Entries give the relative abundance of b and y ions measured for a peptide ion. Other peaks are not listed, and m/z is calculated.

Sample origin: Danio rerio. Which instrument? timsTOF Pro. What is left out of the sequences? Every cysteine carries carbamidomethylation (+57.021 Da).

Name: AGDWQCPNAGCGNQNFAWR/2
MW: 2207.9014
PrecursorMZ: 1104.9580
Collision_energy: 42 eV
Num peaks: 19
244.093 350 b3
361.198 999 y2
430.172 412 b4
432.235 876 y3
558.231 598 b5
579.304 463 y4
693.347 577 y5
718.261 185 b6
815.314 278 b7
821.405 402 y6
929.357 391 b8
992.470 247 y8
1000.394 350 b9
1057.416 505 b10
1152.500 237 y9
1209.522 319 y10
1217.446 679 b11
1280.559 247 y11
1491.655 206 y13

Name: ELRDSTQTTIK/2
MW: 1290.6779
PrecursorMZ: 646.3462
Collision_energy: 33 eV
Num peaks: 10
243.134 404 b2
260.197 999 y2
361.245 468 y3
462.292 510 y4
514.262 553 b4
601.294 213 b5
830.400 468 b7
931.448 446 b8
1032.496 786 b9
1145.580 191 b10

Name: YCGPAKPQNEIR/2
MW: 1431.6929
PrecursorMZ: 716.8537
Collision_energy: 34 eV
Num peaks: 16
288.203 217 y2
324.101 650 b2
381.123 144 b3
478.175 385 b4
531.289 180 y4
549.213 566 b5
659.347 265 y5
677.308 289 b6
756.400 999 y6
774.360 120 b7
884.495 229 y7
955.532 361 y8
1016.462 217 b9
1052.585 108 y9
1109.606 301 y10
1145.504 120 b10

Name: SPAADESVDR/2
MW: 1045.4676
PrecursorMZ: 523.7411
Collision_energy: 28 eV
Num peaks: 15
256.129 113 b3
290.146 39 y2
327.166 72 b4
389.214 40 y3
442.193 31 b5
476.246 254 y4
571.236 39 b6
605.289 278 y5
658.268 13 b7
720.316 503 y6
757.336 11 b8
791.353 800 y7
862.390 999 y8
872.363 17 b9
959.443 56 y9

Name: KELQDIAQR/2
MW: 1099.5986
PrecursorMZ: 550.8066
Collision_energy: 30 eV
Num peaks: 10
371.229 999 b3
487.299 695 y4
499.287 261 b4
602.326 109 y5
614.314 98 b5
727.398 228 b6
730.384 456 y6
843.468 380 y7
926.494 326 b8
972.511 565 y8

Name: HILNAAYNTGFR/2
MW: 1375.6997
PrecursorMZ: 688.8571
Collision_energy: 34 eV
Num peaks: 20
251.150 234 b2
322.187 22 y2
364.234 96 b3
379.209 171 y3
478.277 70 b4
480.257 150 y4
549.314 14 b5
594.299 138 y5
620.352 103 b6
757.363 95 y6
783.415 39 b7
828.400 42 y7
897.458 89 b8
899.437 13 y8
998.505 72 b9
1013.480 999 y9
1055.527 29 b10
1126.564 536 y10
1202.595 19 b11
1239.648 75 y11

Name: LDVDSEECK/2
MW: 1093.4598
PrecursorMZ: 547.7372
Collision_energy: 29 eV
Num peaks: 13
229.118 441 b2
307.143 629 y2
328.187 359 b3
436.186 381 y3
443.214 66 b4
530.246 99 b5
565.229 188 y4
652.261 497 y5
659.288 315 b6
767.288 999 y6
788.331 226 b7
866.356 690 y7
981.383 215 y8

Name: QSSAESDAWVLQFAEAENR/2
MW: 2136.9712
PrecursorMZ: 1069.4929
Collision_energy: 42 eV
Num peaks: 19
289.162 292 y2
303.130 191 b3
374.167 196 b4
418.204 62 y3
489.242 999 y4
503.210 241 b5
590.242 376 b6
618.284 152 y5
689.321 275 y6
705.269 202 b7
776.306 298 b8
836.390 488 y7
962.385 135 b9
964.448 163 y8
1061.453 270 b10
1077.532 247 y9
1174.537 101 b11
1176.601 258 y10
1362.680 174 y11

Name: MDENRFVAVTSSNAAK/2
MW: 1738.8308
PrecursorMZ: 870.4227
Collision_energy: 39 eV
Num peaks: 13
289.187 595 y3
403.230 168 y4
577.294 236 y6
646.261 438 b5
678.342 606 y7
777.410 483 y8
793.330 258 b6
848.447 247 y9
892.398 999 b7
963.435 258 b8
1062.504 157 b9
1163.551 112 b10
1337.615 123 b12

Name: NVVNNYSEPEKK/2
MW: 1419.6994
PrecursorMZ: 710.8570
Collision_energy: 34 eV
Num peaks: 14
214.119 297 b2
275.208 513 y2
313.187 783 b3
404.250 770 y3
427.230 770 b4
501.303 999 y4
541.273 270 b5
630.346 243 y5
704.336 459 b6
717.378 972 y6
880.441 257 y7
994.484 338 y8
1108.527 486 y9
1207.595 594 y10

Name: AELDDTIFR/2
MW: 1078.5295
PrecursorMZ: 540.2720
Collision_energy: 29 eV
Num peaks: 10
322.187 329 y2
429.198 353 b4
435.271 329 y3
536.319 611 y4
645.273 153 b6
651.346 811 y5
766.373 999 y6
879.457 681 y7
905.425 259 b8
1008.500 317 y8

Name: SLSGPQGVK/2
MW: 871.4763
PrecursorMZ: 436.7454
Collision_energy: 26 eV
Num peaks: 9
201.123 326 b2
288.155 561 b3
303.203 920 y3
345.177 247 b4
431.261 674 y4
528.314 943 y5
585.336 270 y6
672.367 999 y7
785.452 112 y8

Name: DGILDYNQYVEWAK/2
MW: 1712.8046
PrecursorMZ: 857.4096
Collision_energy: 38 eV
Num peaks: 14
218.150 599 y2
286.140 999 b3
399.224 555 b4
404.229 633 y3
514.251 599 b5
533.272 533 y4
632.340 422 y5
677.314 577 b6
795.404 111 y6
919.416 122 b8
923.462 455 y7
1037.505 500 y8
1200.568 211 y9
1315.595 100 y10